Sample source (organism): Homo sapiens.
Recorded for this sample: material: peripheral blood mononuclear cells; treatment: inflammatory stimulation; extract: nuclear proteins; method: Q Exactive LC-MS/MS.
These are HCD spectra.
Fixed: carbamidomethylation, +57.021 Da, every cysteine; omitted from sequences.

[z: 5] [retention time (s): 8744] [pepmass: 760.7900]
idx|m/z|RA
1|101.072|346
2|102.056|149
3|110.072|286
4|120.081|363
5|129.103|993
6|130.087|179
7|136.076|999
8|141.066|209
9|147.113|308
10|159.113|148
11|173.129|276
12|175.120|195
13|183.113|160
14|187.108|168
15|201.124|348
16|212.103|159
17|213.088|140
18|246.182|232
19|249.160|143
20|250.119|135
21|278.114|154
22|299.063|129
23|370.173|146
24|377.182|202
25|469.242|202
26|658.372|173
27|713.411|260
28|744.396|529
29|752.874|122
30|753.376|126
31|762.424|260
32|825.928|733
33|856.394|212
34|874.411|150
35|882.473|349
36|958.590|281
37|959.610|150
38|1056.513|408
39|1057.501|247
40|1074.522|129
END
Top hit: GTQTVN[+0.9840]YVPSREGPYSISVLYGDEEVPRSPFKVK
Probability correct: 50%
Measured neutral mass: 3798.914 Da
Peak assignments: 136.076 is immonium Y | 129.103 is y1-H2O | 825.928 is y14^2+ | 744.396 is y13^2+ | 120.081 is immonium F | 882.473 is y15^2+ | 201.124 is internal TV | 101.072 is immonium Q | 147.113 is y1 | 958.590 is y8 | 173.129 is internal TV-CO | 713.411 is internal PRSPFK | 246.182 is y2 | 141.066 is b2-H2O | 469.242 is b5-H2O | 130.087 is y1-NH3 | 658.372 is y11^2+ | 187.108 is internal SV | 183.113 is internal TV-H2O | 102.056 is immonium E | 159.113 is internal SV-CO | 370.173 is b4-H2O